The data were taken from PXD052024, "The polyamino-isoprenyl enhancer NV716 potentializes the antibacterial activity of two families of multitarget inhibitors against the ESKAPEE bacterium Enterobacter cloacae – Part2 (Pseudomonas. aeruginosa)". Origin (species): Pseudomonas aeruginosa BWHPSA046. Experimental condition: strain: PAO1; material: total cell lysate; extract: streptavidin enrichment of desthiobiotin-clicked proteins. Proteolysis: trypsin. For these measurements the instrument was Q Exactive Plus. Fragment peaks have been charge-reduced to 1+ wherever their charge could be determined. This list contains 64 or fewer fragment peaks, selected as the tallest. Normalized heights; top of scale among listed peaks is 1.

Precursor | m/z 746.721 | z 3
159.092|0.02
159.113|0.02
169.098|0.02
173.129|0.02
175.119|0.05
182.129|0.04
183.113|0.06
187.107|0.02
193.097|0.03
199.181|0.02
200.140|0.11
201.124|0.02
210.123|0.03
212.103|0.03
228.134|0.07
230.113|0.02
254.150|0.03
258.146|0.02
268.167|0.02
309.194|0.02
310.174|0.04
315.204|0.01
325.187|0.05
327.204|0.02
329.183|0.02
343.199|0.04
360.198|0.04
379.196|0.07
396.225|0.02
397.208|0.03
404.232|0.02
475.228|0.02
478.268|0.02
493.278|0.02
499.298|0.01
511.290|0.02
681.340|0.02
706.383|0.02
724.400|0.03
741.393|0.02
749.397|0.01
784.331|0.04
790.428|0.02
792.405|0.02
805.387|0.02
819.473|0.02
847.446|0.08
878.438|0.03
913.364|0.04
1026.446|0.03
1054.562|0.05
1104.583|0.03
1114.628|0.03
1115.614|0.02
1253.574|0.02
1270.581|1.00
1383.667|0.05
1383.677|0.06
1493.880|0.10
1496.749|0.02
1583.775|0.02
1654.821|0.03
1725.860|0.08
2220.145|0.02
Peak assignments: 175.12 is y1; 360.20 is y3; 475.23 is y4; 784.33 is y6; 913.36 is y7; 1026.45 is y8; 1270.58 is y10; 1383.67 is y11; 1496.75 is y12; 1583.78 is y13; 792.41 is y13^2+; 1654.82 is y14; 1725.86 is y15; 228.13 is b2; 327.20 is b3; 210.12 is b2-H2O; 309.19 is b3-H2O; 310.17 is b3-NH3; 396.23 is b4-H2O; 397.21 is b4-NH3; 724.40 is b8-H2O; 200.14 is a2; 159.11 is int VS-CO; 169.10 is int VS-H2O; 173.13 is int SL-CO; 183.11 is int SL-H2O; 187.11 is int VS; 201.12 is int SL; 212.10 is int AAS-H2O; 230.11 is int AAS; 258.15 is int SVA; 329.18 is int SVAA; 343.20 is int AASL; 681.34 is int PFLEH(cam)
First choice: QVVSVAASLIPFLEH(cam)DDANR
P(correct): 0.50
Close rivals: QVVSVAASLIPFLEHD(cam)DANR, probability 0.20; other, probability 0.30
Observed mass: 2237.141 Da